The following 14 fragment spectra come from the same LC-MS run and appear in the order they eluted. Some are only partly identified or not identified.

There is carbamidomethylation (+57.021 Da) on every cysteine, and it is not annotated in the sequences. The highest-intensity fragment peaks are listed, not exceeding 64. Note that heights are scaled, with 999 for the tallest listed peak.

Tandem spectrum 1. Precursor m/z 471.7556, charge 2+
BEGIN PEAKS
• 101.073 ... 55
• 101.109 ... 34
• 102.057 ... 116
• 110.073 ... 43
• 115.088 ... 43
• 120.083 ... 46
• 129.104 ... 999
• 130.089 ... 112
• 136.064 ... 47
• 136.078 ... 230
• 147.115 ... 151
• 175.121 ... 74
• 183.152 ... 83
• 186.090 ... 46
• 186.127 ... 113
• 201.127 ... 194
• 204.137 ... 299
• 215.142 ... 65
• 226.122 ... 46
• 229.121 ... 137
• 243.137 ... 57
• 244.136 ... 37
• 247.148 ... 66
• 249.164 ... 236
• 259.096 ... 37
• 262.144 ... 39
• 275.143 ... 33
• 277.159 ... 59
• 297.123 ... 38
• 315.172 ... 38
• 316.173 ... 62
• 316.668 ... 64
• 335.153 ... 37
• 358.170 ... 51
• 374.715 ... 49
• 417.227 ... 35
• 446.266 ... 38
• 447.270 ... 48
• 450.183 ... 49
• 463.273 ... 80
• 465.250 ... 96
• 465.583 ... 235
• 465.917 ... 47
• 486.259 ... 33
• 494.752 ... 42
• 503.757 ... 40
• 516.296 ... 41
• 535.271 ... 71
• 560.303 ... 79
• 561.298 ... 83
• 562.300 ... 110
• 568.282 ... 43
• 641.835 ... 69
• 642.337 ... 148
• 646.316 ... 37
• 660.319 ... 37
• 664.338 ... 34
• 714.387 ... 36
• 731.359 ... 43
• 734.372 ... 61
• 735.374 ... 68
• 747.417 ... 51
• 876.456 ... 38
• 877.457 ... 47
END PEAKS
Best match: no confident match

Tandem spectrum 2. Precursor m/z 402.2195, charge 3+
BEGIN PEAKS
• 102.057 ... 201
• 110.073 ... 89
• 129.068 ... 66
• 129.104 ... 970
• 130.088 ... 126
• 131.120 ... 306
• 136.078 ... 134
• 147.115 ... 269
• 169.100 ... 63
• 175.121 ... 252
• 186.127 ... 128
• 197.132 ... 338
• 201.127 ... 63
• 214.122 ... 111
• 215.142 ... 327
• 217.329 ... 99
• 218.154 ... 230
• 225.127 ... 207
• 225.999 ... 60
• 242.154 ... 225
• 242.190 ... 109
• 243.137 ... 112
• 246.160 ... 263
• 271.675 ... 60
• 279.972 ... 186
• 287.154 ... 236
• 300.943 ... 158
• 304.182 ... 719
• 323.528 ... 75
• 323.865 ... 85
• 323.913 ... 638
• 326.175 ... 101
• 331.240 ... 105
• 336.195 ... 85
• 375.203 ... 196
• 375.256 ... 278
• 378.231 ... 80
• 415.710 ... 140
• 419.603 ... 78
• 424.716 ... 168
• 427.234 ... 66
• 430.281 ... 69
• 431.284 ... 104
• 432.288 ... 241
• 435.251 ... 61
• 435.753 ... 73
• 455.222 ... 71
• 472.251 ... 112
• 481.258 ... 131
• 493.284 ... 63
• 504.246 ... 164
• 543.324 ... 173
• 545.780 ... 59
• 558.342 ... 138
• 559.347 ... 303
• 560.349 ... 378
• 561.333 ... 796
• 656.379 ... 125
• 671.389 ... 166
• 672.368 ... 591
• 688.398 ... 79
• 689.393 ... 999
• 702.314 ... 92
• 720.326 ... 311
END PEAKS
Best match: ELLKSEEEAR via the M+1 peak
Estimated confidence: confident
Fragment matches: a1 102.057 | y1 175.121 | a2 215.142 | b2-18 225.127 | b2 243.137 | y2 246.160 | y3 375.203 | y7-18^2 415.710 | y7^2 424.716 | y8-18^2 472.251 | y8^2 481.258 | y4 504.246 | y6-18 702.314 | y6 720.326

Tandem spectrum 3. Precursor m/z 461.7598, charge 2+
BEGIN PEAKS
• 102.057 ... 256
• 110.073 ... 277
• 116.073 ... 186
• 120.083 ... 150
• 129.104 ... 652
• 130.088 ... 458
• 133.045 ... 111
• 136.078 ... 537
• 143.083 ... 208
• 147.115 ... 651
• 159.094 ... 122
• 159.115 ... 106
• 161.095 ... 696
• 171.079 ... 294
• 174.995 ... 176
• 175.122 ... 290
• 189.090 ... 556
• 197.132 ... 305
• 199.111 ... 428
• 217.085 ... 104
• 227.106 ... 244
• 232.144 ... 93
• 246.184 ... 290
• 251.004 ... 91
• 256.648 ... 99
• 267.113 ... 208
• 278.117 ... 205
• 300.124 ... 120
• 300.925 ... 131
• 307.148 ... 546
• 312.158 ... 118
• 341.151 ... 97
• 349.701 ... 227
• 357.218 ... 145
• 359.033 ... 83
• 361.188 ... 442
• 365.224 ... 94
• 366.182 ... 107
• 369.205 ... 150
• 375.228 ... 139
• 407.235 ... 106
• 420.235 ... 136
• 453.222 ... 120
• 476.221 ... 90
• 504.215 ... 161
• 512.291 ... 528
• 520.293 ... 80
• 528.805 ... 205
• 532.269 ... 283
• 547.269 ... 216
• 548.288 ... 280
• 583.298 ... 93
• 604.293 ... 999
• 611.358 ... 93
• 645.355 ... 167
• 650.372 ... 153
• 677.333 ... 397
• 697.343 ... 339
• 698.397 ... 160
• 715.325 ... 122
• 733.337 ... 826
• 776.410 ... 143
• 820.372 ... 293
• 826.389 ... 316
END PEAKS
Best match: [-18.0106]-ELSVHEVK
Estimated confidence: leaning
Fragment matches: Imm-E 102.057 | Imm-H 110.073 | y1-18 129.104 | y1-17 130.088 | y1 147.115 | a2 197.132 | y2 246.184 | y4^2 256.648 | b3 312.158 | y6^2 349.701 | y3-18 357.218 | internal VHE 366.182 | y3 375.228 | y4 512.291 | a5 520.293 | b5 548.288 | y5 611.358 | b6 677.333 | y6 698.397 | b7 776.410

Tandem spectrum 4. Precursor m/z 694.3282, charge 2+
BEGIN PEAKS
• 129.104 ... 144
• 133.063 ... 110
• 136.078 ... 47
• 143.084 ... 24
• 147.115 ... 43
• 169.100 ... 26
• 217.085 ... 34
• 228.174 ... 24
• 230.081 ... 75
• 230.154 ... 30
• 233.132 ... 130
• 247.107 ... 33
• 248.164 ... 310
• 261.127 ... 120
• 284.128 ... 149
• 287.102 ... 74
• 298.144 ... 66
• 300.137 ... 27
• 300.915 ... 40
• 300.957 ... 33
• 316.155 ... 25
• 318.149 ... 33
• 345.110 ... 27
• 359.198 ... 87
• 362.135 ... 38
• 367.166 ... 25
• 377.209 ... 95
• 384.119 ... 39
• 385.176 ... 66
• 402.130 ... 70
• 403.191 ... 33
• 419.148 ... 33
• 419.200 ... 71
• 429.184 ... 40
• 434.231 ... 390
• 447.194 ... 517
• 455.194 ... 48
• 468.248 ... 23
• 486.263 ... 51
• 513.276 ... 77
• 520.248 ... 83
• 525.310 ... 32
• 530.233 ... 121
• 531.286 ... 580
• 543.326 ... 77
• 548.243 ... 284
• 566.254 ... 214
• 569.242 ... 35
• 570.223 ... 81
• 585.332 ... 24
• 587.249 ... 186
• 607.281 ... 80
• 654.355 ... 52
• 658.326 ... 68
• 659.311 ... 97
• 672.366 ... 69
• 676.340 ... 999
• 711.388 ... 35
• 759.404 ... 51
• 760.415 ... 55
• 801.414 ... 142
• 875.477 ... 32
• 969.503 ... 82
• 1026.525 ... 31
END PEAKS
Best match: DTVKVEEPAGN[+0.9840]NN
Estimated confidence: fairly confident
Next best: DTVKVEEPAGNN[+0.9840]N (doubtful)
Fragment matches, taking the likeliest candidate: y1 133.063 | b2 217.085 | y2-17 230.081 | y2 247.107 | b3-18 298.144 | b3 316.155 | y3-17 345.110 | y3 362.135 | y4-17 402.130 | b5-18 525.310 | b5 543.326 | y6-17 570.223 | y6 587.249 | b6-18 654.355 | b6 672.366 | b7 801.414 | b9 969.503 | b10 1026.525

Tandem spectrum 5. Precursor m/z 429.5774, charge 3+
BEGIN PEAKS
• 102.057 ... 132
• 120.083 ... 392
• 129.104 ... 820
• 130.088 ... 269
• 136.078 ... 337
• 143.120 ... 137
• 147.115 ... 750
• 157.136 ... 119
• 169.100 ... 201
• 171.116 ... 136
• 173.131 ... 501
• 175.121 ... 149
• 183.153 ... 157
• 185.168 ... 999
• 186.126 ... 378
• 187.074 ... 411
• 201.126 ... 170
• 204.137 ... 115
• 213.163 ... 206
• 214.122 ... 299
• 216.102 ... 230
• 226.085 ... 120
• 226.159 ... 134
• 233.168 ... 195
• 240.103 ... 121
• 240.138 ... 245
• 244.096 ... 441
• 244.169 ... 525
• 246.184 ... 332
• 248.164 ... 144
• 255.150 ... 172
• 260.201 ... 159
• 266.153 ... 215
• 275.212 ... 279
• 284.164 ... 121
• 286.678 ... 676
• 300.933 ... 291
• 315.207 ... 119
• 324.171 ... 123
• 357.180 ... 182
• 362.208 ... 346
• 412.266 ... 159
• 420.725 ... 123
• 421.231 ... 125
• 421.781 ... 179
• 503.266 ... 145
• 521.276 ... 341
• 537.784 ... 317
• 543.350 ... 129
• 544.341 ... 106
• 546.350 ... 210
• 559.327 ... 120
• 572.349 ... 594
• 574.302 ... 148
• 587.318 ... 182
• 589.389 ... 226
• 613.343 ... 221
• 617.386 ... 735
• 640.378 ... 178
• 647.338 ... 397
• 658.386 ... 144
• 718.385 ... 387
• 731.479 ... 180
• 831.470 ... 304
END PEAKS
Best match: LVNELAQEN[+0.9840]KK
Estimated confidence: leaning
Next best: LVNELAQ[+0.9840]ENKK (doubtful)
Fragment matches, taking the likeliest candidate: Imm-E 102.057 | y1-18 129.104 | y1-17 130.088 | y1 147.115 | a2 185.168 | b2 213.163 | y2 275.212 | internal NEL 357.180 | y9^2 537.784 | y10^2 587.318 | b6 640.378 | y6 718.385 | y7 831.470

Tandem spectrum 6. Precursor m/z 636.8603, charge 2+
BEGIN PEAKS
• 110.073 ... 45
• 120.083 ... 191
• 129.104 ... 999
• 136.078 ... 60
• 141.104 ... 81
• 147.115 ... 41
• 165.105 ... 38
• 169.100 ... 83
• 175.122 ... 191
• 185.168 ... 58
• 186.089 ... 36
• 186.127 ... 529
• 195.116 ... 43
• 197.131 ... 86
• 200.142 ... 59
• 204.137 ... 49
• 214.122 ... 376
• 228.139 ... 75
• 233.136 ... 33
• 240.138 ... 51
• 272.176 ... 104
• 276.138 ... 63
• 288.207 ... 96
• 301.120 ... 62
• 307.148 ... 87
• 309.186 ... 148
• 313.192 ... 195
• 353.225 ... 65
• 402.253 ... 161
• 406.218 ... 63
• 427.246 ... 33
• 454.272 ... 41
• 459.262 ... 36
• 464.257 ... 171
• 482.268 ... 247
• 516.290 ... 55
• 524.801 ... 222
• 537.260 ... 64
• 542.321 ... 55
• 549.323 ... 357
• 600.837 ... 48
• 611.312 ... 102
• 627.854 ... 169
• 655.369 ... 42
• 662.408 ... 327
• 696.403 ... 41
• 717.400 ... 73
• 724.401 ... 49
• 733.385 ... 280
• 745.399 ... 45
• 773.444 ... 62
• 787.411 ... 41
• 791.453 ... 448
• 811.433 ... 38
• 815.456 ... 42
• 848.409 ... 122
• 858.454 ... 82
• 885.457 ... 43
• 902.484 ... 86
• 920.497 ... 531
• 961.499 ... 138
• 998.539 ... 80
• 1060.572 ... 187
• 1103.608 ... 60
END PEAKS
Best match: [-18.0106]-ELKEELFNLR
Estimated confidence: leaning
Fragment matches: Imm-F 120.083 | y1 175.122 | a2 197.131 | internal NL-28 200.142 | internal NL 228.139 | y2 288.207 | b3 353.225 | y3 402.253 | a4 454.272 | b4-18 464.257 | b4 482.268 | y8-17^2 516.290 | y8^2 524.801 | y4 549.323 | b5 611.312 | precursor-18^2 627.854 | y5 662.408 | a6 696.403 | b6 724.401 | y6-18 773.444 | y6 791.453 | y7-18 902.484 | y7 920.497

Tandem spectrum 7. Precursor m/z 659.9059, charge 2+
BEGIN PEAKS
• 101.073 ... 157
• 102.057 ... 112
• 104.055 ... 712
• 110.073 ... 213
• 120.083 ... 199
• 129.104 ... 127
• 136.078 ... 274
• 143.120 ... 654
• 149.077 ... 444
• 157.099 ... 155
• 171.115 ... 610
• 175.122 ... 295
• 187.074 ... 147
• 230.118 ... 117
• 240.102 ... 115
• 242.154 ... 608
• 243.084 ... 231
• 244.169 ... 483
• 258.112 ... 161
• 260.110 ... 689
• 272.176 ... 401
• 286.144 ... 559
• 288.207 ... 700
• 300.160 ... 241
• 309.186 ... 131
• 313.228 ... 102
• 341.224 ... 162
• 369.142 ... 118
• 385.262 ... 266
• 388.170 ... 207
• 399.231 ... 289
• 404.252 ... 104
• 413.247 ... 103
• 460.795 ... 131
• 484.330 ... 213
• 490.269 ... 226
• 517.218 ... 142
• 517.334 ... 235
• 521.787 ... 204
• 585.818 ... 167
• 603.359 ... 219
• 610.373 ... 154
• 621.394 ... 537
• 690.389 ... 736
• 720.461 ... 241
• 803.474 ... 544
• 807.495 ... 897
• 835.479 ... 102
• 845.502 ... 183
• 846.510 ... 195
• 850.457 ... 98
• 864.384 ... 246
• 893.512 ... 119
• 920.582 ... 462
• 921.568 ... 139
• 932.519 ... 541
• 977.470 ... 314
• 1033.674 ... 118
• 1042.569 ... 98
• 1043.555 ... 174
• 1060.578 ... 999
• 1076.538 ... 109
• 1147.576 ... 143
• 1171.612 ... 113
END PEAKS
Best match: VGELLSVHVIPR
Estimated confidence: confident
Fragment matches: Imm-E 102.057 | Imm-H 110.073 | a2 129.104 | b2 157.099 | y1 175.122 | y2 272.176 | b3 286.144 | internal GEL 300.160 | y3 385.262 | b4 399.231 | y7^2 404.252 | internal GELL 413.247 | y8^2 460.795 | y4 484.330 | y9^2 517.334 | y11^2 610.373 | y5 621.394 | y6 720.461 | y7 807.495 | b8 835.479 | y8 920.582 | y9 1033.674

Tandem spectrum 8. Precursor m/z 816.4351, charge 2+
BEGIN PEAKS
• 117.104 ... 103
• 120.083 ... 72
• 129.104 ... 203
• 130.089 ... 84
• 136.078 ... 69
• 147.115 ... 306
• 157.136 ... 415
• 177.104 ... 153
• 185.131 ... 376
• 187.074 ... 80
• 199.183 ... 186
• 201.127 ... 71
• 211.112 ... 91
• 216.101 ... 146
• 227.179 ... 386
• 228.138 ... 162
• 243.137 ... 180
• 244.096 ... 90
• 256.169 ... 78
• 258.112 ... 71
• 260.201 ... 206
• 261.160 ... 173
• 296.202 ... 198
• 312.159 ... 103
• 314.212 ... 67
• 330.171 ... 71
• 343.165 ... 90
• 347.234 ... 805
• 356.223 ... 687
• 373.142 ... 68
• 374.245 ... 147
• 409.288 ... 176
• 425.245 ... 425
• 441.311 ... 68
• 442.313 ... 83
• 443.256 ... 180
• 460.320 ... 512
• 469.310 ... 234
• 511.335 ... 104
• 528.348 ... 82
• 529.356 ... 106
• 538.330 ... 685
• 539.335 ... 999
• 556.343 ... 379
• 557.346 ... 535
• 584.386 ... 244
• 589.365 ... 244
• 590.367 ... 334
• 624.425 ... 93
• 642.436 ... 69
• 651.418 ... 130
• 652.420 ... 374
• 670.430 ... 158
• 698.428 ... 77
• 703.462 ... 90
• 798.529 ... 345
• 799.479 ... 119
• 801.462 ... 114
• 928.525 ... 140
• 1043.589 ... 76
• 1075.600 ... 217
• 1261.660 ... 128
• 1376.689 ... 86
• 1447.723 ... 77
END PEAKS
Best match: AIADGEFQ[+0.9840]TNPILNK
Estimated confidence: confident
Fragment matches: Imm-F 120.083 | y1-18 129.104 | y1-17 130.089 | y1 147.115 | a2 157.136 | b2 185.131 | internal ADG 244.096 | b3 256.169 | y2 261.160 | internal ADGE 373.142 | y3 374.245 | y5 584.386 | y6 698.428 | y7 799.479 | y8 928.525 | y9 1075.600 | y11 1261.660 | y12 1376.689 | y13 1447.723

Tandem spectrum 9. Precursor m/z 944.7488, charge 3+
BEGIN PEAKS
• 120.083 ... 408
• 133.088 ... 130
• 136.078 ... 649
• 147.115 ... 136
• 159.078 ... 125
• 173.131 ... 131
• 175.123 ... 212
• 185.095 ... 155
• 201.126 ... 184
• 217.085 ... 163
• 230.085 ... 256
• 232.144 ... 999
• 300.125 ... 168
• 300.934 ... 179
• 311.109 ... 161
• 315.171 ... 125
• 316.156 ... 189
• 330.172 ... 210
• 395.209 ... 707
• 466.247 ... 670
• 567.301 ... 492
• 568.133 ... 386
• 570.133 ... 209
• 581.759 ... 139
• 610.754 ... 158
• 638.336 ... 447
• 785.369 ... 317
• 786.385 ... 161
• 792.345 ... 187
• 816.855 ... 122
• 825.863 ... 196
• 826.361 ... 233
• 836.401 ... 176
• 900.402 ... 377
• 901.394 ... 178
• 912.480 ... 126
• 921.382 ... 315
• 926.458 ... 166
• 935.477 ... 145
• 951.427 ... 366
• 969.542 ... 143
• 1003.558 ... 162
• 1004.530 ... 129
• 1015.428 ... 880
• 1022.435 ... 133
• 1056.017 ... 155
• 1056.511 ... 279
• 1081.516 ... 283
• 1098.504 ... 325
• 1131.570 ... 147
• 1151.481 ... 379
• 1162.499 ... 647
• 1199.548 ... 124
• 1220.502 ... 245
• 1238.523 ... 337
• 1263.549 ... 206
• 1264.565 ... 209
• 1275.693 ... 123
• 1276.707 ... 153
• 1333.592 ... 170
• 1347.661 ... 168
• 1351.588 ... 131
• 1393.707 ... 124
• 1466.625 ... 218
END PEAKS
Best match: DAYSFHAETESLDTTFDDM[+15.9949]ATAYGR via the M+2 peak
Estimated confidence: confident
Fragment matches: Imm-F 120.083 | Imm-Y 136.078 | a2 159.078 | internal SL-28 173.131 | y1 175.123 | internal SL 201.126 | internal ES 217.085 | y2 232.144 | internal SLD 316.156 | internal ESL 330.172 | y3 395.209 | y4 466.247 | y5 567.301 | y10^2 581.759 | b11-18^2 610.754 | y6 638.336 | y7 785.369 | b7 792.345 | b15-18^2 825.863 | b15-18^2 13C 826.361 | y8-64 836.401 | y8 900.402 | b8 921.382 | y9-64 951.427 | y9 1015.428 | b9 1022.435 | y10-64 1098.504 | b10 1151.481 | y10 1162.499 | y11-64 1199.548 | b11-18 1220.502 | b11 1238.523 | y11 1263.549 | b12-18 1333.592 | b12 1351.588 | b13 1466.625

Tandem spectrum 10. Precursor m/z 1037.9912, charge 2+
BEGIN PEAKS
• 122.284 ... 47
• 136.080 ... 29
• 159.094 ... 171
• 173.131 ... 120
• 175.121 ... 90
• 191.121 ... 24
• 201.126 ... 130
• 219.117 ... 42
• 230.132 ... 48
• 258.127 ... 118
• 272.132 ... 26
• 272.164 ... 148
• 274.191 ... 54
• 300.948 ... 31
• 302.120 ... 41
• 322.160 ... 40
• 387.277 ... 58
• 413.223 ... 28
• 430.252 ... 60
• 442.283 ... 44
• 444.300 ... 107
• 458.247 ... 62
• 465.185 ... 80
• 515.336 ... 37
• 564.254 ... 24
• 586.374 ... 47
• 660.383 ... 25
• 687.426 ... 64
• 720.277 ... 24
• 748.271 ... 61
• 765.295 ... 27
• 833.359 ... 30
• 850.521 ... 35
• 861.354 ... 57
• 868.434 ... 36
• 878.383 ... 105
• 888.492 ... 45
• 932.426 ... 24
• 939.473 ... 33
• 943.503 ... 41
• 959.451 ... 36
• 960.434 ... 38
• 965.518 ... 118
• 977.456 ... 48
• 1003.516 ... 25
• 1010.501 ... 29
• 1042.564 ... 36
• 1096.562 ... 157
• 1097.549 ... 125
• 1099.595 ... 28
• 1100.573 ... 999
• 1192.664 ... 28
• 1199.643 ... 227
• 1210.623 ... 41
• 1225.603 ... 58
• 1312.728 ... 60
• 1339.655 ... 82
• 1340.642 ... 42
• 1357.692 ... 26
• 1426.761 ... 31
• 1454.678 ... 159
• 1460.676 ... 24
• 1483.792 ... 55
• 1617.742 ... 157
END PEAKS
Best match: TVAWYDNEMS[+27.9949]YTAQLVR
Estimated confidence: fairly confident
Fragment matches: Imm-Y 136.080 | Imm-W 159.094 | a2 173.131 | y1 175.121 | b2 201.126 | b3 272.164 | y2 274.191 | y3 387.277 | a4 430.252 | b4 458.247 | internal WYD 465.185 | y4 515.336 | y5 586.374 | y6 687.426 | b7-17 833.359 | y8 965.518 | y9 1096.562 | y10 1225.603 | y11 1339.655 | y12 1454.678 | y13 1617.742

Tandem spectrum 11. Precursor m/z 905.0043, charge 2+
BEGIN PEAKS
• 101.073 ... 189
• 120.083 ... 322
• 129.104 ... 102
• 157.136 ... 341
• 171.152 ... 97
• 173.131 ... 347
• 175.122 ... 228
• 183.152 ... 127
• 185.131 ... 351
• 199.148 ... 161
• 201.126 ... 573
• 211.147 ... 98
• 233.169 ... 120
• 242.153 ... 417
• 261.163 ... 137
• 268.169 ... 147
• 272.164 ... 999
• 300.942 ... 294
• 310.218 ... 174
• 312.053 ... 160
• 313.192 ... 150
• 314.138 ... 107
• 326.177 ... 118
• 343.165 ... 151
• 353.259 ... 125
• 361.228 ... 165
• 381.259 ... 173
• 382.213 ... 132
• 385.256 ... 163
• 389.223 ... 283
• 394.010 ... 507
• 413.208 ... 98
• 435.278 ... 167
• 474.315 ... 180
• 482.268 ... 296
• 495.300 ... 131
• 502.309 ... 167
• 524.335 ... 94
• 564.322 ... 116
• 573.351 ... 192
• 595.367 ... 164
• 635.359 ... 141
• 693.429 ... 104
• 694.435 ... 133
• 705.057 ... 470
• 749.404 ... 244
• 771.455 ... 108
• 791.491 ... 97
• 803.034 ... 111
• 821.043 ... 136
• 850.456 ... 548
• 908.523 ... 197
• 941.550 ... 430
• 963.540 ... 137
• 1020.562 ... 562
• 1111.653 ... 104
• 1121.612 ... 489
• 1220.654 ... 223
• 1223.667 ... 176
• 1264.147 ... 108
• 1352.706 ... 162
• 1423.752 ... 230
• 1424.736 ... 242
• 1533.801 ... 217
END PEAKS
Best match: TVAIAETDVAELITFSK via the M+1 peak
Estimated confidence: fairly confident
Fragment matches: Imm-F 120.083 | y1-18 129.104 | a2 173.131 | b2 201.126 | b3 272.164 | y4 482.268 | y8 908.523 | y11 1223.667 | y12 1352.706 | y13 1423.752

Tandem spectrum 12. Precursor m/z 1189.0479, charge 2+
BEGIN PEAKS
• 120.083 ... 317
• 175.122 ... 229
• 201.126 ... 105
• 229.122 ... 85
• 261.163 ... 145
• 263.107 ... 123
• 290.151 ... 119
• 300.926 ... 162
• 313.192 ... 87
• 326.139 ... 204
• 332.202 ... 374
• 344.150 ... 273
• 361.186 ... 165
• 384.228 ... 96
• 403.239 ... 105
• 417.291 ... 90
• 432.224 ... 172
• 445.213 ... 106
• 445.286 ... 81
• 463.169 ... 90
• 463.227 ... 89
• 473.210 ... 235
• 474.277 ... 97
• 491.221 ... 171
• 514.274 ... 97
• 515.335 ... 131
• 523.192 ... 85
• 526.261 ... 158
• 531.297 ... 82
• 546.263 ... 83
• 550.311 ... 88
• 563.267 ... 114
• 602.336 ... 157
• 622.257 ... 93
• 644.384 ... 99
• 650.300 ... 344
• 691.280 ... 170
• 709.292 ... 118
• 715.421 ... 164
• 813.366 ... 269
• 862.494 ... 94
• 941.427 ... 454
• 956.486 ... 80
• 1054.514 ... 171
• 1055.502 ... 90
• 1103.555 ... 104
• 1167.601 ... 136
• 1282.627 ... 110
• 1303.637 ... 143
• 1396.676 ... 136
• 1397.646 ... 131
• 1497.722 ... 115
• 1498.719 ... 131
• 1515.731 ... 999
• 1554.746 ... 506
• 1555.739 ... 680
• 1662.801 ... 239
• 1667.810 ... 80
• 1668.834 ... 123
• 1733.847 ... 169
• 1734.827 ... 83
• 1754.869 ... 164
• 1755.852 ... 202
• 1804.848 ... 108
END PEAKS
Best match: EVDFMSIGTN[+0.9840]DLIQYSMAADR
Estimated confidence: tentative
Fragment matches: Imm-F 120.083 | y1 175.122 | a2 201.126 | b2 229.122 | y2 290.151 | b3-18 326.139 | b3 344.150 | y3 361.186 | y4 432.224 | a4 463.227 | b4-18 473.210 | b4 491.221 | y5 563.267 | b5 622.257 | y6 650.300 | b6-18 691.280 | b6 709.292 | y7 813.366 | y8 941.427 | y9 1054.514 | y10 1167.601 | y11 1282.627 | y12 1397.646 | y13 1498.719 | y14 1555.739 | y15 1668.834 | y16 1755.852

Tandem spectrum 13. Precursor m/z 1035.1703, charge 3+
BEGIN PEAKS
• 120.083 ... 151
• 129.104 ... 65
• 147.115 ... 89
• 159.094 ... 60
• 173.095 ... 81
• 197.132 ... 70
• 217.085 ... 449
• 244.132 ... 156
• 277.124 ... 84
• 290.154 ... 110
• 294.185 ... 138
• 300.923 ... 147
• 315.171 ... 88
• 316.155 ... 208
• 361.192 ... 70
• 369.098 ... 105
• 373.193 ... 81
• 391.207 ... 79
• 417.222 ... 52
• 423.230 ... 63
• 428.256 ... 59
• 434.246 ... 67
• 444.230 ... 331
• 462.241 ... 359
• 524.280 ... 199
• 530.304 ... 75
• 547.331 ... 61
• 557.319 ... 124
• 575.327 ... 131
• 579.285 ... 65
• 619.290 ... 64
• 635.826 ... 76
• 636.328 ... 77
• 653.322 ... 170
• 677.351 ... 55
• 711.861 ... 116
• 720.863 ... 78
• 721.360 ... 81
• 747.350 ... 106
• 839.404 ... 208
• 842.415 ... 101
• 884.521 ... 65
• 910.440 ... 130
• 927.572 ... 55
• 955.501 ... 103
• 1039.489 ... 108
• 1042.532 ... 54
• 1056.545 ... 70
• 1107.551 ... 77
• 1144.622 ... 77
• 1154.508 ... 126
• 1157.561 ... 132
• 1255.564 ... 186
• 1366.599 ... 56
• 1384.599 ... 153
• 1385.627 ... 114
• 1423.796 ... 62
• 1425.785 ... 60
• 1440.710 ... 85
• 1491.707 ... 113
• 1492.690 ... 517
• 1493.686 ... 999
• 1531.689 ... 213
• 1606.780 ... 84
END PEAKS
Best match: SEVPVKDTWDLTSIFETDEAWETEFK via the M+1 peak
Estimated confidence: confident
Fragment matches: Imm-F 120.083 | y1-18 129.104 | y1 147.115 | Imm-W 159.094 | b2 217.085 | y2 294.185 | b3 316.155 | y3 423.230 | y4 524.280 | b10^2 579.285 | b11^2 635.826 | b11^2 13C 636.328 | y5 653.322 | b12-18^2 677.351 | b13-18^2 720.863 | b13-17^2 721.360 | y6 839.404 | y7 910.440 | y8 1039.489 | b9 1042.532 | y9 1154.508 | b10 1157.561 | y10 1255.564 | y11-18 1366.599 | y11 1384.599 | b13-18 1440.710 | y12 1531.689

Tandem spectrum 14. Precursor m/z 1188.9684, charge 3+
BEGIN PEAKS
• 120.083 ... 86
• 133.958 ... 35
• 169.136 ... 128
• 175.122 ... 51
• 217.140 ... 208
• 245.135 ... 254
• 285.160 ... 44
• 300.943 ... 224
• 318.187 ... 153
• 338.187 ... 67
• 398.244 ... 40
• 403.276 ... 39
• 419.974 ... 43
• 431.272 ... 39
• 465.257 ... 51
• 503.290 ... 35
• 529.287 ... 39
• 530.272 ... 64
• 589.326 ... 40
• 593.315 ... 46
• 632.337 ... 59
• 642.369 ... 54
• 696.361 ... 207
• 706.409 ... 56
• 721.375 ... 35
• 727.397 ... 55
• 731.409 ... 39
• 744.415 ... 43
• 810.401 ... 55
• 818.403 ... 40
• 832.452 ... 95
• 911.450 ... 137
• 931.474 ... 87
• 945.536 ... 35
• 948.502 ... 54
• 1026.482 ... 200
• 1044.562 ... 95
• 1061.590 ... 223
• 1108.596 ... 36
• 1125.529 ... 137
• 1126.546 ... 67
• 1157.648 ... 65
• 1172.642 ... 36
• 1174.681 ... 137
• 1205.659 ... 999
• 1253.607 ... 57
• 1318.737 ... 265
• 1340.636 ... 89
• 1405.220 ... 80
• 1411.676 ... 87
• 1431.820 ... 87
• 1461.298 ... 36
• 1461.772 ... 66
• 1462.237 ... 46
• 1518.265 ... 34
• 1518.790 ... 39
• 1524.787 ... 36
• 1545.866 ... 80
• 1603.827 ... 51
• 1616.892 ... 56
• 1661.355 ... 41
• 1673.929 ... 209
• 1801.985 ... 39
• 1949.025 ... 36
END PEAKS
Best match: IMINGLITLLQEQ[+0.9840]HSISFIASQVDTNPFNYR via the M+1 peak
Estimated confidence: tentative
Next best: IMINGLITLLQ[+0.9840]EQHSISFIASQVDTNPFNYR via the M+1 peak (tentative)
Fragment matches, taking the likeliest candidate: Imm-F 120.083 | y1 175.122 | a2 217.140 | b2 245.135 | internal ING 285.160 | y2 338.187 | internal INGL 398.244 | b5 529.287 | b6 642.369 | y5 696.361 | y6 810.401 | y7 911.450 | y8 1026.482 | y10 1253.607 | y11 1340.636 | y24^2 1405.220 | y12 1411.676 | y28^2 1603.827

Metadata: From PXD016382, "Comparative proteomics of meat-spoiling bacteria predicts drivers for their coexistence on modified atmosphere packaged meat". Recorded for this sample: material: bacterial cells; medium: meat simulation medium; time: exponential growth phase. Peptides were generated by digestion with trypsin. Run on Q Exactive HF-X, fragmented with HCD.